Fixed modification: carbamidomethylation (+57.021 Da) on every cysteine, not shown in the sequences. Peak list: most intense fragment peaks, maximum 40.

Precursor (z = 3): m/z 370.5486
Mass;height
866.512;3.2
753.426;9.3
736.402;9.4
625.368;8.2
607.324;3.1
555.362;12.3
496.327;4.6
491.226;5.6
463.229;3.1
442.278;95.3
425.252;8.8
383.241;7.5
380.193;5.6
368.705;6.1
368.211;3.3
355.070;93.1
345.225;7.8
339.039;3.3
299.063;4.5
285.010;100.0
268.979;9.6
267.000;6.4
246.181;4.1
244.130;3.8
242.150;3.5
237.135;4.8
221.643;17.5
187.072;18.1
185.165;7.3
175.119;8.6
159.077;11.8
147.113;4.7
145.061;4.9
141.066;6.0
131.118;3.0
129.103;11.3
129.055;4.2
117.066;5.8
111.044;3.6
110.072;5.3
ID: SGVIQELHVK (0.99)
Modifications: none
Calculated monoisotopic mass: 1108.6241 Da
Backbone bonds with an ion: 8 of 9
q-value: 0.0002
Annotated peaks:
110.072,imm. H
117.066,a2
129.103,y1-H2O
145.061,b2
147.113,y1
244.130,b3
246.181,y2
368.211,y6-H2O++
368.705,y6-NH3++
383.241,y3
496.327,y4
625.368,y5
736.402,y6-NH3
753.426,y6
866.512,y7

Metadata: The sample analysed here came from Vibrio cholerae O1 biovar El Tor str. N16961. The sample was digested using trypsin. MS instrument: Orbitrap Fusion Lumos.